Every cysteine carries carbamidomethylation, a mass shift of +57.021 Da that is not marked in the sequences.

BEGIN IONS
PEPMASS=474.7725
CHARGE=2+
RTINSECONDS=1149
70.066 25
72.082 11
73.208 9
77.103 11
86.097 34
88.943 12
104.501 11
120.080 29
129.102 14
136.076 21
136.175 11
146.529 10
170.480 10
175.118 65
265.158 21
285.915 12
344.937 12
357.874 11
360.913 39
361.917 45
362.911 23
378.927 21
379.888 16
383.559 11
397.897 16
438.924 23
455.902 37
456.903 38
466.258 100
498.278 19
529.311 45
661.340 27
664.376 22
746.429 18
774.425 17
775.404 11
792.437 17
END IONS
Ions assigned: 175.12 [y1+ +R], 664.38 [y6+], 792.44 [y7+ +Q], 498.28 [b5+], 661.34 [b6+ +Y], 774.43 [b7+ +I], 775.40 [y7-NH3+], 746.43 [a7+], 466.26 [parent-NH3++], 86.10 [Imm-L/I], 136.08 [Imm-Y]
Rank 1: RQAAAYIR 0.99
Theoretical neutral mass: 947.5301 Da | Intensity explained: 40% | Cleavages seen: 5 of 7 | Protein match: Large ribosomal subunit protein bL17 (rplQ, A0ABN3ZHH9) | Protein positions: 60-67 | Organism: Bacillus atrophaeus | Precursor neutral mass: 947.530 Da

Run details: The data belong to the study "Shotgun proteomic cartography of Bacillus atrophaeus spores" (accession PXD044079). Sample origin: Bacillus atrophaeus ATCC 9372. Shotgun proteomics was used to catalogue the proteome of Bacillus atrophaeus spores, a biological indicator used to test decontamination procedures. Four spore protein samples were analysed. Conditions of this sample: strain: ATCC 9372; material: spores; extract: SDS-PAGE single band, trypsin digest. Protein cleavage by trypsin. Acquired on Q Exactive HF.